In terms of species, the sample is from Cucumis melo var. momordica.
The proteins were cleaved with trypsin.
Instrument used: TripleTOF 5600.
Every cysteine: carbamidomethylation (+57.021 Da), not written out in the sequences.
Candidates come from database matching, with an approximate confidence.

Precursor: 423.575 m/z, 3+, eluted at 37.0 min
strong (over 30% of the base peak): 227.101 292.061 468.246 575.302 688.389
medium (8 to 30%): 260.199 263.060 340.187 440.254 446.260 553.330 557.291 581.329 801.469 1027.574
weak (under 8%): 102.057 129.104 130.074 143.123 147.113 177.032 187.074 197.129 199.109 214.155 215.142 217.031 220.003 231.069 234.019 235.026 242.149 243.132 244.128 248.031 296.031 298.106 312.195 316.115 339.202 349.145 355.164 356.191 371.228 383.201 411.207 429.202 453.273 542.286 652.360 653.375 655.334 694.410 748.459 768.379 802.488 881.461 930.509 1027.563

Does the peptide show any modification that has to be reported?
No reportable modification.

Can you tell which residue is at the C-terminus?
K, lysine.

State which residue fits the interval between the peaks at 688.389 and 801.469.
The spacing comes out at 113.080. That corresponds to leucine or isoleucine (L/I), residue mass 113.084.

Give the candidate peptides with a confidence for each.
AGIPEILEGEIK (99%)

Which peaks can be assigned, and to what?
129.104 y1-18, 147.113 y1, 199.109 internal PE-28, 214.155 a3, 227.101 internal PE, 242.149 b3, 243.132 internal EI, 260.199 y2, 316.115 internal EGE, 339.202 b4, 340.187 internal IPE, 371.228 y3-18, 446.260 y4, 453.273 internal IPEI, 468.246 b5, 557.291 y5-18, 575.302 y5, 581.329 b6, 688.389 y6, 694.410 b7, 801.469 y7, 930.509 y8, 1027.563 y9

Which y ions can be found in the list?
y1, y2, y4, y5, y6, y7, y8 and y9.

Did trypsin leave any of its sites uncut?
None.